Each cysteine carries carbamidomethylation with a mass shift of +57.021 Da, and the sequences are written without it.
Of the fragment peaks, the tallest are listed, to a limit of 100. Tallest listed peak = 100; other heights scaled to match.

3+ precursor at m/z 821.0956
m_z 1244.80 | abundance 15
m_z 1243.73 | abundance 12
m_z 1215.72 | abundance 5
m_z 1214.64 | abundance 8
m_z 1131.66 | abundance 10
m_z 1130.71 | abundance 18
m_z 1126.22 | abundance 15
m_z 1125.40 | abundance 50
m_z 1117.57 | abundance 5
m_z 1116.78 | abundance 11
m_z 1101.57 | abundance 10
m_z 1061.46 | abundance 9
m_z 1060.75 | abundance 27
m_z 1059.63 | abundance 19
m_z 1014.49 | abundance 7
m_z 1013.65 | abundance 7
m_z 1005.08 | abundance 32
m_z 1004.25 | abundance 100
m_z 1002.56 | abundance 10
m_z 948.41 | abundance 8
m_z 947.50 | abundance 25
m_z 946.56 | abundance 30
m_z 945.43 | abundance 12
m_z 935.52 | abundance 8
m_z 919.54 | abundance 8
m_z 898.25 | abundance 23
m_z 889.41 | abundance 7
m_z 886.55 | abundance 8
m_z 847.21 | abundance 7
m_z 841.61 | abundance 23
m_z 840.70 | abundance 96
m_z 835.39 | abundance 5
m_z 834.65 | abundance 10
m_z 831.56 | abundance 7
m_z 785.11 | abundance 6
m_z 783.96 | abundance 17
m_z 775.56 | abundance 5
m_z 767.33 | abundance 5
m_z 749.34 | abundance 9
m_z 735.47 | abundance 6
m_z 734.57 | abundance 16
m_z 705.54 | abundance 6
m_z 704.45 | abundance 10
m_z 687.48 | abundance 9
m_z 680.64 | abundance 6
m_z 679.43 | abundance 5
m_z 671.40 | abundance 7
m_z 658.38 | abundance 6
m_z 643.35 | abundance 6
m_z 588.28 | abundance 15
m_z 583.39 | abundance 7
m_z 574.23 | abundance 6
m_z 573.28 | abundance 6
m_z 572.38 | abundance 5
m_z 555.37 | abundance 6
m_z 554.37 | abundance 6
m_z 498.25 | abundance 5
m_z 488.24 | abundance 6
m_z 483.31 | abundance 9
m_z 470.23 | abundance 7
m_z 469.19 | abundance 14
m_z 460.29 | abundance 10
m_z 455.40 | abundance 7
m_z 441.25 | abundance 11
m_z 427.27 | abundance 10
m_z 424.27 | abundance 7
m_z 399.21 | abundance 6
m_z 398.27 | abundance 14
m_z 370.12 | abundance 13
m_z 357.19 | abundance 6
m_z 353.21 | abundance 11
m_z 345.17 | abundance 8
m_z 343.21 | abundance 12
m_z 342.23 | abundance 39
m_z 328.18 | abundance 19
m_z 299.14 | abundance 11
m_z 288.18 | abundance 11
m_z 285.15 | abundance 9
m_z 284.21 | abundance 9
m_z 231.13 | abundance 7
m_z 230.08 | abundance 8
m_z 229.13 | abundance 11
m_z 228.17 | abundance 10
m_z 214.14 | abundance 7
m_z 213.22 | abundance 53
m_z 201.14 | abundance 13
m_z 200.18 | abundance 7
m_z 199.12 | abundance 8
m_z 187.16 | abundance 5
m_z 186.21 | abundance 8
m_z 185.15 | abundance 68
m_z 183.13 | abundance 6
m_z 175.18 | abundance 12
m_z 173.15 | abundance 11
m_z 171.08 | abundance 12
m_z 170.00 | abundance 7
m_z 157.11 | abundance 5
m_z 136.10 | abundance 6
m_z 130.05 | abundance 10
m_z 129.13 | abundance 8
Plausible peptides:
- LVELPDDPDRAAFSTFVTAQRL | 99%
Chemical formula: C110H173N29O35
Calculated mass: 2460.2649 Da
Precursor mass error: +0.0 ppm
Backbone bonds with an ion: 11 of 21
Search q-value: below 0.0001
Neutral mass: 2460.265 Da
Order not fixed by the main ion series: L1-V2, P5-D6, P8-D9, R10-S14, T18-Q20, R21-L22
Ion assignments: [(1004.25, "y18++"), (840.70, "y15++"), (185.15, "a2+"), (213.22, "b2+"), (1125.40, "y20++"), (342.23, "b3+"), (1060.75, "y19++"), (898.25, "y16++"), (734.57, "y13++"), (588.28, "y5+"), (398.27, "y3-H2O+"), (288.18, "y2+"), (427.27, "a4+"), (834.65, "y7+"), (687.48, "y6+"), (935.52, "y8+"), (455.40, "b4+")]

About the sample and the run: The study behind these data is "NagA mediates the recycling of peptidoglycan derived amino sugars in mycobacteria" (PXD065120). Sample species: Mycolicibacterium smegmatis. Cells grown in 7H9 to OD600 0.8, lysed by lysozyme, bead-beating and sonication; proteins run briefly on SDS-PAGE, in-gel trypsin digestion; nanoLC on Orbitrap Fusion, HCD, label-free. Sample conditions: material: whole cells; medium: Middlebrook 7H9; time: mid-exponential phase (OD600 0.8); genotype: wild type. Digestion of the proteins employed trypsin. Mass spectrometer: Orbitrap Fusion. Expect fragment mass errors of up to 0.5 m/z.